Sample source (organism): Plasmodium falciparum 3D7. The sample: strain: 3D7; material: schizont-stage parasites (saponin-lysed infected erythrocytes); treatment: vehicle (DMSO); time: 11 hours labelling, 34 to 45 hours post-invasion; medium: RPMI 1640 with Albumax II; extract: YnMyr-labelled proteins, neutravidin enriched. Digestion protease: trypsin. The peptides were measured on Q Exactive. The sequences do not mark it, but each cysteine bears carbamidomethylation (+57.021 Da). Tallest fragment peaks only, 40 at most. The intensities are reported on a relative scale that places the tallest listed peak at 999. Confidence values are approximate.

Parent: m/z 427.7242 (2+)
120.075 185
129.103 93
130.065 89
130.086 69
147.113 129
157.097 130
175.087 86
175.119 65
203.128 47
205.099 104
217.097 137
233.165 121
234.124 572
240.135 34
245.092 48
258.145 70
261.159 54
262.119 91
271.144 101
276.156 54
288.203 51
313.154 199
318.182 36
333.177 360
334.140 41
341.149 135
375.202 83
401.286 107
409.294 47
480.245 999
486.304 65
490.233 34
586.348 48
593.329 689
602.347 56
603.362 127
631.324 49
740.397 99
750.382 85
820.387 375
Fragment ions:
ion	m/z
y1 +K	147.113
y2 +E	276.156
y3 +G	333.177
y4 +F	480.245
y5 +I	593.329
y6 +F	740.397
b2 +NF	262.119
b3 +I	375.202
y1-H2O	129.103
y1-NH3	130.086
y2-H2O	258.145
b2-NH3	245.092
a2	234.124
int FG	205.099
int FI-CO	233.165
int FI	261.159
int IFG	318.182
int FGE	334.140
Peptide matches:
1. NFIFGEK (0.99)
Formula: C41H59N9O11